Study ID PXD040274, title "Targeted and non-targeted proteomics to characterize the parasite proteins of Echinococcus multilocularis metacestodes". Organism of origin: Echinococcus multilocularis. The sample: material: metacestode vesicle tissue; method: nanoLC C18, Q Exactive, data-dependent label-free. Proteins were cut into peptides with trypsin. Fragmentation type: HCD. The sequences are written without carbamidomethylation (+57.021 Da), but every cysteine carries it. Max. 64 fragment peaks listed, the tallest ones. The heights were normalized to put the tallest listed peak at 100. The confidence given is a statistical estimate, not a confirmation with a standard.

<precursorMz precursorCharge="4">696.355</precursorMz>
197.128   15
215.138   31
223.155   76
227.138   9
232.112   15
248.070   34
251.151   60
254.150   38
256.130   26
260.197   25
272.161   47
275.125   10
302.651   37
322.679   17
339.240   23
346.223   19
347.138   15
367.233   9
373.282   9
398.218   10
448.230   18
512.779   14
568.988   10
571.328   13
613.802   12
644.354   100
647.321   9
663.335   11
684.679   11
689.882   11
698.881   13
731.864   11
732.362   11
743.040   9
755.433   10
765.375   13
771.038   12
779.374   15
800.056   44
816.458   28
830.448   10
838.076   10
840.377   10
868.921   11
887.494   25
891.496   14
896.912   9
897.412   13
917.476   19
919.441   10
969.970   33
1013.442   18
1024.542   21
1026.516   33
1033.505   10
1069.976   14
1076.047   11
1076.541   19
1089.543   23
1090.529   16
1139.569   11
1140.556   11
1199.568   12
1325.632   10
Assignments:
260.197: y2
373.282: y3
816.458: y8
887.494: y9
1024.542: y10
512.779: y10++
1139.569: y11
663.335: y12++
731.864: y13++
868.921: y15++
919.441: y16++
969.970: y17++
1026.516: y18++
684.679: y18+++
1076.047: y19++
771.038: y20+++
1199.568: y21++
800.056: y21+++
272.161: b3
254.150: b3-H2O
367.233: b4-H2O
347.138: internal SCV
732.362: y13++ isotope
1076.541: y19++ isotope
Shortlist:
  GLTLSCVLTTHHHWDHAGGNSQLLK	very strong
Intensity explained: 37%; Bonds covered: 16 of 24; Protein's organism: Echinococcus multilocularis; Neutral mass: 2781.391 Da; Residues whose order the peaks leave open: G1-T3, G18-Q22, L24-K25